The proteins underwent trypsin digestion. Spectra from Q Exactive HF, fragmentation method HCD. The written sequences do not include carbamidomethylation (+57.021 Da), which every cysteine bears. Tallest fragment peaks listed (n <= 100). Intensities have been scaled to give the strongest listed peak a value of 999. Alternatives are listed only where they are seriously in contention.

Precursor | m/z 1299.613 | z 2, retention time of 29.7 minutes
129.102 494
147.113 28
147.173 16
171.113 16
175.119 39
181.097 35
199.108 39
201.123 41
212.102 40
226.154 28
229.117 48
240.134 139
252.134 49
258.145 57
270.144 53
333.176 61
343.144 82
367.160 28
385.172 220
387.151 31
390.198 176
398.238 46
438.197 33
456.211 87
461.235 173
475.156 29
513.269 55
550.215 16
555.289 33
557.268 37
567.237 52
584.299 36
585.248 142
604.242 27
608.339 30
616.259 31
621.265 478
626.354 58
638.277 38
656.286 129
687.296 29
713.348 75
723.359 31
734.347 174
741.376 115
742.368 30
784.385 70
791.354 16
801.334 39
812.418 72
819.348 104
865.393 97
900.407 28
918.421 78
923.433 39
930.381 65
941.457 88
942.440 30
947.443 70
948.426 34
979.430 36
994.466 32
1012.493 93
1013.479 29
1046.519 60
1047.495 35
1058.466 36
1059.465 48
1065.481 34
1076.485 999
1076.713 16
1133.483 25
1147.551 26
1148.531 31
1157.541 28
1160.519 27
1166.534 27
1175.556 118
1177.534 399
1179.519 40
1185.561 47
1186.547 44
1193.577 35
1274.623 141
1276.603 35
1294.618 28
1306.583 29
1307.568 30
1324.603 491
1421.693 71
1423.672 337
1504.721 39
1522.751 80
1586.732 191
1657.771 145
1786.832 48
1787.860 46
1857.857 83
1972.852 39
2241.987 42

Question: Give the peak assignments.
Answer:
m/z 147.113: y(1)
m/z 333.176: y(3)
m/z 390.198: y(4)
m/z 461.235: y(5)
m/z 621.265: y(6)
m/z 734.347: y(7)
m/z 865.393: y(8)
m/z 979.430: y(9)
m/z 1076.485: y(10)
m/z 1177.534: y(11)
m/z 1324.603: y(12)
m/z 1423.672: y(13)
m/z 1586.732: y(14)
m/z 1657.771: y(15)
m/z 1786.832: y(16)
m/z 1857.857: y(17)
m/z 1185.561: y(22)^2
m/z 229.117: b(2)
m/z 626.354: b(6)
m/z 741.376: b(7)
m/z 812.418: b(8)
m/z 941.457: b(9)
m/z 1012.493: b(10)
m/z 1175.556: b(11)
m/z 1274.623: b(12)
m/z 1421.693: b(13)
m/z 1522.751: b(14)
m/z 129.102: y(1)-18
m/z 258.145: y(2)-18
m/z 604.242: y(6)-17
m/z 1058.466: y(10)-18
m/z 1059.465: y(10)-17
m/z 1160.519: y(11)-17
m/z 1306.583: y(12)-18
m/z 1307.568: y(12)-17
m/z 608.339: b(6)-18
m/z 723.359: b(7)-18
m/z 1157.541: b(11)-18
m/z 1504.721: b(14)-18
m/z 201.123: a(2)
m/z 171.113: internal PT-28
m/z 181.097: internal PT-18
m/z 199.108: internal PT
m/z 212.102: internal PN
m/z 226.154: internal KP
m/z 252.134: internal PTA-18
m/z 270.144: internal PTA
m/z 343.144: internal PNM
m/z 385.172: internal PTAD
m/z 387.151: internal ADAE
m/z 398.238: internal KPTA
m/z 456.211: internal PTADA
m/z 585.248: internal PTADAE
m/z 616.259: internal PNMIC
m/z 687.296: internal PNMICA

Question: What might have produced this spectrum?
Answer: VEKPTADAEAYVFTPNMICAGGEK
Reliability: 99%

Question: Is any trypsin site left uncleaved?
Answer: No.

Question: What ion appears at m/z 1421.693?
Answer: The peak at m/z 1421.693 is b(13): the first 13 residues (VEKPTADAEAYVF), charge 1+.

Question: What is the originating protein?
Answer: Complement C1s subcomponent (C1S, P09871), residues 600 to 623.

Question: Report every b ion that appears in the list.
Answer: b2, b6, b7, b8, b9, b10, b11, b12, b13 and b14.